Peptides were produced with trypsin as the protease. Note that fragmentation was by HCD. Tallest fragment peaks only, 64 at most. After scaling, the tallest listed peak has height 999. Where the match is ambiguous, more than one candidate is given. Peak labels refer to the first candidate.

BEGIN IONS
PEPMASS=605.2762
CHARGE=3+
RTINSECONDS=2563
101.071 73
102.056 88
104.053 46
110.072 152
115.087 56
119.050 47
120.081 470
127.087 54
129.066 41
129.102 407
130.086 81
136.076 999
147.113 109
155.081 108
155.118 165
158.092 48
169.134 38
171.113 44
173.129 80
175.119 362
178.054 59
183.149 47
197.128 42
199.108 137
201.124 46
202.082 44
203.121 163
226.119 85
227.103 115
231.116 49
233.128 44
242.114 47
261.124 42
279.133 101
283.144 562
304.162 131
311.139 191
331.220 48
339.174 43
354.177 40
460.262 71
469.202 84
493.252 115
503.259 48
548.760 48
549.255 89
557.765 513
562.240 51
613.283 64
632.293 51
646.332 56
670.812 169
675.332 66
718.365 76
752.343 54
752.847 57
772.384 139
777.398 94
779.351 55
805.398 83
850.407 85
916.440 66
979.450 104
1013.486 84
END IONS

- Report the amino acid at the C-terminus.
  Arginine (R).

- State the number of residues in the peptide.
  Number of residues: 15.

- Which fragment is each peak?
  y1 +R = 175.119, y2 +R = 331.220, y3 +E = 460.262, y5 +AD = 646.332, y10^2 = 557.765, y12^2 +PE = 670.812, y13^2 +Y = 752.343, b2 +YF = 311.139, y1-NH3 = 158.092, y10-H2O^2 = 548.760, y10-NH3^2 = 549.255, y11-H2O^2 = 613.283, a2 = 283.144, PG-CO internal = 127.087, GA internal = 129.066, PG internal = 155.081, PE-CO internal = 199.108, PGA internal = 226.119, PE internal = 227.103, YP-CO internal = 233.128, YP internal = 261.124, PGAQ internal = 354.177, PGAQD internal = 469.202, Q immonium = 101.071, E immonium = 102.056, F immonium = 120.081, Y immonium = 136.076, y13^2 13C = 752.847

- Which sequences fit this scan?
  YFYPEPGAQDADERR (very high, 99%)

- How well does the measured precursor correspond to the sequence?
  The theoretical m/z is 605.2762, which gives an error of 0.0 ppm.

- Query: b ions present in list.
  b2.